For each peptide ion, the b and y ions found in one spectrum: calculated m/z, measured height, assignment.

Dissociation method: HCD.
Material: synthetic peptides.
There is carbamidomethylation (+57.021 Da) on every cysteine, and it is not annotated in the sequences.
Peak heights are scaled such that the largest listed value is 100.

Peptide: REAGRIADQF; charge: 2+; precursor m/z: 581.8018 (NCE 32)
166.086 3 y(1)
285.659 4 b(5)++
286.151 2 b(2)
294.145 1 y(2)
342.201 1 b(6)++
357.188 1 b(3)
377.720 3 b(7)++
414.210 1 b(4)
435.233 100 b(8)++
499.262 7 b(9)++
806.416 1 y(7)
869.459 1 b(8)
877.453 6 y(8)
1006.495 5 y(9)

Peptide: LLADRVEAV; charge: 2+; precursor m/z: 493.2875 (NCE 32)
118.086 8 y(1)
189.123 5 y(2)
227.175 12 b(2)
298.213 1 b(3)
569.341 3 b(5)
573.336 7 y(5)
668.409 1 b(6)
688.362 10 y(6)
759.400 100 y(7)
797.452 11 b(7)
868.489 7 b(8)
872.484 26 y(8)

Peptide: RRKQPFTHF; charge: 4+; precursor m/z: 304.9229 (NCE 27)
166.086 74 y(1)
190.459 12 b(4)+++
221.156 86 b(3)++
285.185 96 b(4)++
303.145 66 y(2)
313.210 18 b(2)
324.661 19 y(5)++
333.712 19 b(5)++
351.202 11 b(8)+++
404.193 100 y(3)
407.246 14 b(6)++
457.770 37 b(7)++
551.261 33 y(4)